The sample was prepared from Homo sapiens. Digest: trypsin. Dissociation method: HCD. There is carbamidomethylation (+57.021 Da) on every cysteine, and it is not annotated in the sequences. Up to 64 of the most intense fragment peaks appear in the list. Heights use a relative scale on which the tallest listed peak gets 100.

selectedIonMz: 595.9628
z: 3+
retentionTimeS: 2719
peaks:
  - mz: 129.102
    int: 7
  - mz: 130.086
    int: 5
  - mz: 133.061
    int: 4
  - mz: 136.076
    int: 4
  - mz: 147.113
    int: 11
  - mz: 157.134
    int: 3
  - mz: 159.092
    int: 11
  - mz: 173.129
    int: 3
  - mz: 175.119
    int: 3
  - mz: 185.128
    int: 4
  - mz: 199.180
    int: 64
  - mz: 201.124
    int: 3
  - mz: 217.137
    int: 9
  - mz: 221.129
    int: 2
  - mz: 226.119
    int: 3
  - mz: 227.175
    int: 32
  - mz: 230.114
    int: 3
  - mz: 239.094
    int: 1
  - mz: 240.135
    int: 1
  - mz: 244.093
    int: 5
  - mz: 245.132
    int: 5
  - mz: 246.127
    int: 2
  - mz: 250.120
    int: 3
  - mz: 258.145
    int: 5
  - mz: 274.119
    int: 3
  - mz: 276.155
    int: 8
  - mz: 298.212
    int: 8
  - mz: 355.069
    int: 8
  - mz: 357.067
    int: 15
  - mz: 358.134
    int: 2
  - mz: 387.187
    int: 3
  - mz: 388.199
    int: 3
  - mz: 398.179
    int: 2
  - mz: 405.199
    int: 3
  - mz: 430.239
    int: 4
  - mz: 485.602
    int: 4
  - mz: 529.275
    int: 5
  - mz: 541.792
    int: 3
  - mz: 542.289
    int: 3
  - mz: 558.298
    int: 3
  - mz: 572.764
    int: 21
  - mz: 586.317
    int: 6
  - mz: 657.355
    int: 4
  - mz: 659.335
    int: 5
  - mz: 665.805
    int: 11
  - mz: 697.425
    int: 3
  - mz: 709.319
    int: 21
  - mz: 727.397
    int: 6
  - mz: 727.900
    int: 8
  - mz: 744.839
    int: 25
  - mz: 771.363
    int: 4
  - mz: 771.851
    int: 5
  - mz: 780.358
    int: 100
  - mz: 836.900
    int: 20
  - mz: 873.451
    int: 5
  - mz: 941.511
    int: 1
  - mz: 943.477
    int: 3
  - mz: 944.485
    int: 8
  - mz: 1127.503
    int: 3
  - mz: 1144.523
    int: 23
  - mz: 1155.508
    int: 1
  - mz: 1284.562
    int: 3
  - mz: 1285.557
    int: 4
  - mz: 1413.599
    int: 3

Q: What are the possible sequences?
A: {"ILAASWPQNREDEEK": "very strong"}

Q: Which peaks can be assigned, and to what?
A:
y1-H2O: 129.10
y1-NH3: 130.09
y1: 147.11
int(LA-CO): 157.13
imm(W): 159.09
int(LA): 185.13
a2: 199.18
int(PQ): 226.12
b2: 227.18
int(AAS): 230.11
y2-H2O: 258.15
int(SW): 274.12
y2: 276.16
b3: 298.21
y3-H2O: 387.19
y3: 405.20
y9(2+): 572.76
y10(2+): 665.81
y11(2+): 709.32
y12(2+): 744.84
y13-NH3(2+): 771.85
y13(2+): 780.36
y14(2+): 836.90
y9-NH3: 1127.50
y9: 1144.52

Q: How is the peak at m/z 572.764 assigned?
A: The annotation at m/z 572.764 is y9(2+), which stands for the last 9 residues (PQNREDEEK), charge 2+.

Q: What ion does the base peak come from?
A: The ion y13(2+) gives the peak at m/z 780.358; it corresponds to the last 13 residues (AASWPQNREDEEK), charge 2+.

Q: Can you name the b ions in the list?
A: b2 and b3.

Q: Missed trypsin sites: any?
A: Yes; the enzyme missed 1, after R10.